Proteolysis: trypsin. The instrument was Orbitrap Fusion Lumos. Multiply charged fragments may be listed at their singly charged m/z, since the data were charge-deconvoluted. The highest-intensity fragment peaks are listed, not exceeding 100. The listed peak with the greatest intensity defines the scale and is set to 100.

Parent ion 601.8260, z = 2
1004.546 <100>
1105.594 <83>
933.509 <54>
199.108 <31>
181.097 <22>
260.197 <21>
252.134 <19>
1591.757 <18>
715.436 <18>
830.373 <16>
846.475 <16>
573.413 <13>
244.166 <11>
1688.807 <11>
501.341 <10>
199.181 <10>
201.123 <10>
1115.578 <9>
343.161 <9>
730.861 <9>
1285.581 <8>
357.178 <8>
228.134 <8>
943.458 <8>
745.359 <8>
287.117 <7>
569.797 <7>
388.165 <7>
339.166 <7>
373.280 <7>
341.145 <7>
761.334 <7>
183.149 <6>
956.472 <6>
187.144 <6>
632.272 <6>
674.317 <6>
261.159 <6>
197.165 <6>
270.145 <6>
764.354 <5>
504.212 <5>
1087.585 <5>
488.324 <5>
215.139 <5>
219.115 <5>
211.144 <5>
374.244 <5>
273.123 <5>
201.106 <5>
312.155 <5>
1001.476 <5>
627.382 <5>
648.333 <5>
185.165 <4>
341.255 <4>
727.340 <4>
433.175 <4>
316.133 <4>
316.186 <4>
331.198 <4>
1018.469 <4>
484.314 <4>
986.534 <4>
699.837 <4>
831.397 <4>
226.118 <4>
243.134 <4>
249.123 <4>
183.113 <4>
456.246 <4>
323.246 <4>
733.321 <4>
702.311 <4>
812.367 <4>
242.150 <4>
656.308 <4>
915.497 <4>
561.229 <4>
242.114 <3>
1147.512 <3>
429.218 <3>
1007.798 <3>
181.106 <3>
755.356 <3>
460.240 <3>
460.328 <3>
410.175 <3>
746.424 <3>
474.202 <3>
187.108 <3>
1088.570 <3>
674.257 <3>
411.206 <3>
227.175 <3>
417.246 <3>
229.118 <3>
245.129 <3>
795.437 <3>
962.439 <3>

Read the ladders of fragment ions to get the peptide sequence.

Precursor record: m/z 601.8260 | charge 2+ | neutral mass 1201.637 Da.

y series, read from the C-terminus, beginning at water plus a proton (19.018):
y2 260.197: +241.179 = maybe K + L/I; order not shown
y3 373.280: +113.083 = L/I
y4 501.341: +128.061 = Q
y6 715.436: +214.095 = maybe D + V; order not shown
y7 846.475: +131.039 = M
y8 933.509: +87.034 = S
y9 1004.546: +71.037 = A
y10 1105.594: +101.048 = T
Interval from the last y ion to the full peptide (MH+): 97.05 = P

Here is the b series, read from the N-terminus and starting from a proton (1.007):
b2 199.108: +198.101 = maybe P + T; order not shown
b3 270.145: +71.037 = A
b4 357.178: +87.033 = S
b(n) 702.311: +345.133 = a gap that this step does not resolve
b(n) 830.373: +128.062 = Q
b(n) 943.458: +113.085 = L/I
From: last b ion; to: whole peptide (MH+ - H2O); difference: 241.18 = maybe K + L/I; order not shown

Combined: PTASM<214.095>QL<241.179>. These steps give only the mass of each gap. Any L could be I.

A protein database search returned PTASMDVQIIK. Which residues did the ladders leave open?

DV accounts for the 214.095 gap (calc. 214.095).
IK accounts for the 241.179 gap (calc. 241.179).
Calculated mass 1201.638 Da; observed 1201.637 Da.

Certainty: 0.99
Fragment ions: 260.197 y2; 373.280 y3; 501.341 y4; 715.436 y6; 846.475 y7; 933.509 y8; 1004.546 y9; 1105.594 y10; 199.108 b2; 270.145 b3; 357.178 b4; 702.311 b7; 830.373 b8; 943.458 b9; 484.314 y4-NH3; 915.497 y8-H2O; 986.534 y9-H2O; 1087.585 y10-H2O; 1088.570 y10-NH3; 181.097 b2-H2O; 252.134 b3-H2O; 339.166 b4-H2O; 812.367 b8-H2O; 242.150 a3; 674.317 a7; 199.181 internal II-CO; 227.175 internal II; 228.134 internal VQ; 343.161 internal DVQ; 433.175 internal SMDV; 456.246 internal DVQI; 474.202 internal MDVQ